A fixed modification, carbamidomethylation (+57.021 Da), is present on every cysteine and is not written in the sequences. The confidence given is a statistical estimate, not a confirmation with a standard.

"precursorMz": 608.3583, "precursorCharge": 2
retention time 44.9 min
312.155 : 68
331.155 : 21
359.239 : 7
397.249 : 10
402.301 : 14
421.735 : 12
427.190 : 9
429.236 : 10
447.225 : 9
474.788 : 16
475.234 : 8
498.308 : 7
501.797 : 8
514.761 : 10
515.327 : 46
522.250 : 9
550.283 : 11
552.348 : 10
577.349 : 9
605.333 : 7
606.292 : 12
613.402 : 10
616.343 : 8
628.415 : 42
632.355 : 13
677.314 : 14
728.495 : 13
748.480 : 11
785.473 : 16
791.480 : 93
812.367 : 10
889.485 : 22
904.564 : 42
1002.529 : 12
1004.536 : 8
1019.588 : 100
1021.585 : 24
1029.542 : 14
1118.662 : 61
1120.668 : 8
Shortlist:
1. PVDIYLNLLR (prob. 0.99)
Modified residues: none
Molecular formula: C57H94N14O15
Mass error: -0.2 ppm
Share of listed intensity explained: 55%
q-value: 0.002
Measured neutral mass: 1214.702 Da
Stretches of unproven order: N7-R10
Peak assignments:
* 515.327 = y4
* 628.415 = y5
* 791.480 = y6
* 904.564 = y7
* 1019.588 = y8
* 1118.662 = y9
* 312.155 = b3
* 498.308 = y4-NH3

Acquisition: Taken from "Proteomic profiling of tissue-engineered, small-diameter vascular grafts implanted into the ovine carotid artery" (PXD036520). Organism(s): Ovis aries. Proteolytic enzyme: trypsin. Instrument: timsTOF Pro.